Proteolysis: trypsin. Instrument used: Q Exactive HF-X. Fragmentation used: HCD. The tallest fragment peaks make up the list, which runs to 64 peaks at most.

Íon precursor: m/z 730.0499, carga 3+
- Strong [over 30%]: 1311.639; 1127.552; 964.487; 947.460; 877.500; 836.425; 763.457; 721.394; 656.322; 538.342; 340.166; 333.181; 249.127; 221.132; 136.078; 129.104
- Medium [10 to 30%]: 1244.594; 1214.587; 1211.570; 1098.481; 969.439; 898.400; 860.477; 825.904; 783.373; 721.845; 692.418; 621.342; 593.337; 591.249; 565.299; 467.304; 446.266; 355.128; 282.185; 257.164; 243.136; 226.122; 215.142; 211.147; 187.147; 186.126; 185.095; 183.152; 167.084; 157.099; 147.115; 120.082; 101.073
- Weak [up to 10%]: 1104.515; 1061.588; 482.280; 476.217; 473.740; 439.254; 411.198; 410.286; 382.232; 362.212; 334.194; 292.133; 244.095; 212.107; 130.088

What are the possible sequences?
AGKPLAPGANPSYQDGAFLGEK (prob. 99%)

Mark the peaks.
* 147.115 = y1+
* 333.181 = y3+
* 446.266 = y4+
* 593.337 = y5+
* 721.394 = y7+
* 836.425 = y8+
* 964.487 = y9+
* 1127.552 = y10+
* 1214.587 = y11+
* 1311.639 = y12+
* 656.322 = y12++
* 825.904 = y16++
* 257.164 = b3+
* 467.304 = b5+
* 538.342 = b6+
* 692.418 = b8+
* 763.457 = b9+
* 382.232 = b9++
* 877.500 = b10+
* 439.254 = b10++
* 1061.588 = b12+
* 129.104 = y1-H2O+
* 130.088 = y1-NH3+
* 947.460 = y9-NH3+
* 473.740 = y9-H2O++
* 860.477 = b10-NH3+
* 101.073 = a2+
* 157.099 = internal PS-CO
* 167.084 = internal PS-H2O
* 183.152 = internal PL-CO
* 185.095 = internal PS
* 186.126 = internal GK
* 211.147 = internal PL
* 212.107 = internal NP
* 226.122 = internal APG
* 244.095 = internal QD
* 282.185 = internal PLA
* 292.133 = internal YQ
* 340.166 = internal PGAN
* 476.217 = internal PSYQ
* 591.249 = internal PSYQD
* 120.082 = imm F
* 136.078 = imm Y

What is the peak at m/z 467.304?
Identity of m/z 467.304: b5+ - the first 5 residues (AGKPL), charge 1+.

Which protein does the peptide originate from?
Formate acetyltransferase (pflB, A0AAW8RFT6, Carnobacterium divergens), residues 614 to 635 (not unique: other genes encoding it, 1).